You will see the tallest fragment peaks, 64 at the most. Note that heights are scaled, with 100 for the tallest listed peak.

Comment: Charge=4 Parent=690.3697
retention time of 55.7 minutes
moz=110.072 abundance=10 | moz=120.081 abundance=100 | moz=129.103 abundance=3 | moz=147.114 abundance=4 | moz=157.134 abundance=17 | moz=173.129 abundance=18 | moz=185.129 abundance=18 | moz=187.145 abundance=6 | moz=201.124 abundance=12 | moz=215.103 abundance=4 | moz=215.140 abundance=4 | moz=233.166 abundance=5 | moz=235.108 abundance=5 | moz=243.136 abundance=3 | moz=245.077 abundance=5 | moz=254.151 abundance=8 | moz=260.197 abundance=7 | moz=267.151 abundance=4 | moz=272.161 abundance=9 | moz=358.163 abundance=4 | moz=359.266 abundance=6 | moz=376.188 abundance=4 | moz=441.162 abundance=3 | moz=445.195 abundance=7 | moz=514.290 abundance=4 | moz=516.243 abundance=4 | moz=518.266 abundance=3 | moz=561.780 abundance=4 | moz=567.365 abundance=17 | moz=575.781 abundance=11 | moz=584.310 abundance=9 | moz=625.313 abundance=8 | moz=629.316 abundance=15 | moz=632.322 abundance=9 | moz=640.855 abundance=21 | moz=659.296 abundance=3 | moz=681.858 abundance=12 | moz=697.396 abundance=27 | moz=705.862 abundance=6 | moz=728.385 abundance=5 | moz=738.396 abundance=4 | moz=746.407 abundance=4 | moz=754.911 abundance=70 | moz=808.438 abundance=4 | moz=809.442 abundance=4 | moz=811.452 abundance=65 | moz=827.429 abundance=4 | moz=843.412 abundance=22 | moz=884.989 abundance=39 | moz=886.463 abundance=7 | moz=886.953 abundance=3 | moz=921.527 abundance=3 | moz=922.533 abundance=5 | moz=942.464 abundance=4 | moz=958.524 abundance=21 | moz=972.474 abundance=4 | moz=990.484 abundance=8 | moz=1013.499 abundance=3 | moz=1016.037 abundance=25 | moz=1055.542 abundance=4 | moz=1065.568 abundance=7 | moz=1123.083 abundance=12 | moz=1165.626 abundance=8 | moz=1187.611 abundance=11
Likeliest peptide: IASLEDVDFFLDLLERAEDAHVIK
Assignment confidence: 0.99
Molecular formula: C125H196N30O40; Mass error: +9.8 ppm; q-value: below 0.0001; Source protein: PBS lyase HEAT domain protein repeat-containing protein (DVU_2077, Q72AC0); Residues: 382-405; Neutral mass: 2757.450 Da; Order not shown by the fragments: I1-A2, E15-D19, A20-H21
Identified fragments:
120.08: imm F
754.91: y13++
811.45: y14++
884.99: y15++
697.40: y12++
1016.04: y17++
843.41: b8
640.86: y11++
958.52: y16++
173.13: internal SL-CO
185.13: b2
157.13: a2
567.37: y5
629.32: b6
1123.08: y19++
201.12: internal SL
1187.61: y20++
110.07: imm H
272.16: b3
584.31: y10++
254.15: b3-H2O
990.48: b9
1065.57: y18++
260.20: y2
445.20: internal SLED
359.27: y3
245.08: internal ED
728.39: b7
147.11: y1
215.10: internal DV
972.47: b9-H2O
514.29: b5
215.14: internal LE-CO
376.19: internal FLD
358.16: internal LED
243.14: internal LE
129.10: y1-H2O

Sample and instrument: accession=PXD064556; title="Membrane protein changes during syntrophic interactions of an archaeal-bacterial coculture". The study covers Nitratidesulfovibrio vulgaris str. Hildenborough and Methanococcus maripaludis S2. Sample details: material: whole cells; medium: CCMA medium, anaerobic, 37 °C; time: stationary phase. Peptides were generated by digestion with trypsin. These are HCD spectra acquired on Orbitrap Exploris 480.